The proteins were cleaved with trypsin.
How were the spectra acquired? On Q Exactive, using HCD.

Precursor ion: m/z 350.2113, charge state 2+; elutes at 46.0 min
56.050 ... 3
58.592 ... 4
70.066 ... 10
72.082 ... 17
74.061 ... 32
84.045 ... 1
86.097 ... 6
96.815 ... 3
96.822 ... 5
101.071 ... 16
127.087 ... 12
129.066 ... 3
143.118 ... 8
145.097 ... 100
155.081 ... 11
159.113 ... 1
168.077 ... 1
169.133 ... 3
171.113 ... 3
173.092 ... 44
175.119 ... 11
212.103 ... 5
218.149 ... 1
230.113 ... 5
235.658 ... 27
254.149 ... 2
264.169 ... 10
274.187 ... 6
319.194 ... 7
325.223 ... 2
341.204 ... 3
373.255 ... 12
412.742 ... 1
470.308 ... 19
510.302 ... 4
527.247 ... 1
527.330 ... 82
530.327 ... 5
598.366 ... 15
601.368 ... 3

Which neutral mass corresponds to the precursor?
From (m/z − 1.00728) × 2 we get 698.408 Da.

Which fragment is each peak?
- immonium P, 70.066
- immonium V, 72.082
- a1, 74.061
- AG-CO internal, 101.071
- AG internal, 129.066
- a2, 145.097
- b2-H2O, 155.081
- b2, 173.092
- y1, 175.119
- b3-H2O, 212.103
- b3, 230.113
- y4^2+, 235.658
- GPV internal, 254.149
- y5^2+, 264.169
- y2, 274.187
- prec-H2O^2+, 341.204
- y3, 373.255
- y4, 470.308
- y5-NH3, 510.302
- y5, 527.330
- y6, 598.366

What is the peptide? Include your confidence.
{"TAGPVVR": "99%"}

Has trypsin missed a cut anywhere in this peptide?
It has none.

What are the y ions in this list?
y1, y2, y3, y4, y5 and y6.